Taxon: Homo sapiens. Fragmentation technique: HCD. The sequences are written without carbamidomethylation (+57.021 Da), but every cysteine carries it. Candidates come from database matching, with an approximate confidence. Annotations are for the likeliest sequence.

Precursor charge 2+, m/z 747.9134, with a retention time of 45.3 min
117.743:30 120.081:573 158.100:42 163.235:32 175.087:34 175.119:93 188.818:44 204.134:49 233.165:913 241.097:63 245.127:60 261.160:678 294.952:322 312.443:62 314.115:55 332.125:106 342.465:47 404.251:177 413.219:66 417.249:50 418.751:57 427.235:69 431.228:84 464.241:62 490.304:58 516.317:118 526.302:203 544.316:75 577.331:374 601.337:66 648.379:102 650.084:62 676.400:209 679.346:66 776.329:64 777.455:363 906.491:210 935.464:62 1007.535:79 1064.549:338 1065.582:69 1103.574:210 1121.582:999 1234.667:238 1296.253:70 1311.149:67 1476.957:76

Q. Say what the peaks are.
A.
y1 +R	175.119
y4 +TTL	490.304
y5 +S	577.331
y6 +V	676.400
y7 +T	777.455
y8 +E	906.491
y9 +T	1007.535
y11 +GG	1121.582
y12 +I	1234.667
b2 +LF	261.160
y11-H2O	1103.574
a2	233.165
immonium F	120.081

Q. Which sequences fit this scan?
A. LFIGGTETVSTTLR
Match confidence: high, 99%

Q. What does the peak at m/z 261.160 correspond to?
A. Peak m/z 261.160 -> b2: the first 2 residues (LF), charge 1+.

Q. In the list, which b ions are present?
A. b2.

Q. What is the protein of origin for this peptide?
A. Cytochrome P450 2A6 (CYP2A6, P11509), residues 298 to 311.